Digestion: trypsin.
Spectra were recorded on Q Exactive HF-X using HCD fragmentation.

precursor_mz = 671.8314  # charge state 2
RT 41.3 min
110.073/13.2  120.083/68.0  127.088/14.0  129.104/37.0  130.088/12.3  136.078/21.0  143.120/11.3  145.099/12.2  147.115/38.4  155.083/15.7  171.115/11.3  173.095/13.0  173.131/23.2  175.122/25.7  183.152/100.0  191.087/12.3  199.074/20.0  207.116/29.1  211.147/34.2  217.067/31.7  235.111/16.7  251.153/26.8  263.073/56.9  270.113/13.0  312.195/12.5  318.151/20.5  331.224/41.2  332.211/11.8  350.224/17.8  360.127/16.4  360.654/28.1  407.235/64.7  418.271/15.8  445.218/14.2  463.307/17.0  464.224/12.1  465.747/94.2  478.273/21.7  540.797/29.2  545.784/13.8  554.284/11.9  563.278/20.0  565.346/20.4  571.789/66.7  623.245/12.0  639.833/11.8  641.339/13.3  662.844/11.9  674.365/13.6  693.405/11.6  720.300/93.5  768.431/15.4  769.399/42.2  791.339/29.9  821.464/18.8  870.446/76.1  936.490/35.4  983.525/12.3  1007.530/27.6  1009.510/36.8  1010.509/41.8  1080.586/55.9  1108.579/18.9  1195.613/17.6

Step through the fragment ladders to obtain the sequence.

The neutral mass of the precursor (m/z 671.8314, 2+) is 1341.648 Da.

y series from the C-terminal end, starting value H2O + H+ (19.018):
y1 147.115: +128.097 = K
y3 407.235: +260.120 = possibly L/I + M(+15.99), or P + Y (order not shown)
y4 478.273: +71.038 = A
y5 641.339: +163.066 = Y
y ion 769.399: +128.060 = possibly Q, or A + G (order not shown)
y ion 870.446: +101.047 = T
y ion 983.525: +113.079 = L/I
y ion 1080.586: +97.061 = P
y ion 1195.613: +115.027 = D
From the end of the y ladder to the whole peptide (MH+): 147.04 = M(+15.99)

b ladder (N-terminus first), start = proton (1.007):
b2 263.073: +262.066 = possibly D + M(+15.99), or M + M (order not shown)
b3 360.127: +97.054 = P

Partial sequence: M(ox)DPLT<128.060>YA<260.120>K. Leu and Ile weigh the same, so both are written L.

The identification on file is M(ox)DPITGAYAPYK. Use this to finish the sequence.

Gap 128.060 -> GA (128.059)
Gap 260.120 -> PY (260.116)
Peptide mass: 1341.627 Da (calculated).

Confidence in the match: 99%
What each peak is:
870.446 → y8
407.235 → y3
263.073 → b2
1080.586 → y10
769.399 → y7
147.115 → y1
129.104 → y1-H2O
540.797 → y10^2
478.273 → y4
136.078 → Y immonium
199.074 → b2-CH4SO
1195.613 → y11
360.127 → b3
641.339 → y5
312.195 → internal PIT
130.088 → y1-NH3
983.525 → y9
639.833 → parent-CH4SO^2